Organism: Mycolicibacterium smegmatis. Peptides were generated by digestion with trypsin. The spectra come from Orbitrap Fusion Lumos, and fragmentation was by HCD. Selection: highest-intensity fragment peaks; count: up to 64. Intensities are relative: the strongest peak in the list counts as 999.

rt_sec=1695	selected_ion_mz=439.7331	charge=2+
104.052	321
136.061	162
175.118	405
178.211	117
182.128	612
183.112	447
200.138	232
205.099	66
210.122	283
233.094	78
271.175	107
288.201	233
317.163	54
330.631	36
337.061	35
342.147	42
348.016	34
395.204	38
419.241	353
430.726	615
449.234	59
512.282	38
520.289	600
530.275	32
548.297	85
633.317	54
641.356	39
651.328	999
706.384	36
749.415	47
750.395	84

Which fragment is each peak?
mz,ion
104.052,imm M
175.118,y1
200.138,a2
205.099,int. MT-28
210.122,b2-18
233.094,int. MT
271.175,y2-17
288.201,y2
317.163,y5-18^2
342.147,b3-17
419.241,y3
430.726,p-18^2
520.289,y4
633.317,y5-18
651.328,y5
750.395,y6

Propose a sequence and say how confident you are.
QVMTMLR
Assignment confidence: very strong

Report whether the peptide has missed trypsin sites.
Missed cleavages: none.

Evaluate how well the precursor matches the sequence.
A theoretical m/z of 439.7330 puts the error at +0.3 ppm.